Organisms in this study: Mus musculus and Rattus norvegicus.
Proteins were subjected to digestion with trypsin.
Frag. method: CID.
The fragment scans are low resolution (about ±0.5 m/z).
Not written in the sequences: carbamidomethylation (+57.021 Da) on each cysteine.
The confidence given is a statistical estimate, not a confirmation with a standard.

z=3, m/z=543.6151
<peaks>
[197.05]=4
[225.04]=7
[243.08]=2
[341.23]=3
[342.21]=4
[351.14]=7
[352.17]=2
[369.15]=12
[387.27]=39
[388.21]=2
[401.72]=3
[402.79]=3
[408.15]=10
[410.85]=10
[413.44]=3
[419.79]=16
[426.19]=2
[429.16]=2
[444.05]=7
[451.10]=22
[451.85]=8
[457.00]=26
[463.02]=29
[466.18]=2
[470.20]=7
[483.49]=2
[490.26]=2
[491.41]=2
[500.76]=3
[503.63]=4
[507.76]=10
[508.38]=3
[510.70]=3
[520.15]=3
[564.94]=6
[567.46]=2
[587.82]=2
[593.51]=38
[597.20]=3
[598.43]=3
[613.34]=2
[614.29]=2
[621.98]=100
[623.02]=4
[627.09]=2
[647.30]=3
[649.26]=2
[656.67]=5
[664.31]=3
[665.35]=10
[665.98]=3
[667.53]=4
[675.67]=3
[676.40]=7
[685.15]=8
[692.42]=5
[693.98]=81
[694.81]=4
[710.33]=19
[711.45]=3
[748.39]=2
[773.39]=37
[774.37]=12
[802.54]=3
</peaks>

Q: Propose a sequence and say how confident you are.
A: ELGSGGNLKPWQSQK
Certainty: confident

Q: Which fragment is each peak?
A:
243.08,b2
369.15,b4-H2O
387.27,b4
388.21,b4+i
419.79,b9-H2O(2+)
426.19,b5-H2O
451.10,y7(2+)
463.02,y13(3+)
490.26,y4
507.76,y8(2+)
564.94,y9(2+)
593.51,y10(2+)
621.98,y11(2+)
665.35,y12(2+)
676.40,y5
685.15,y13-H2O(2+)
693.98,y13(2+)
710.33,b8-H2O
711.45,b8-H2O+i
773.39,y6
774.37,y6+i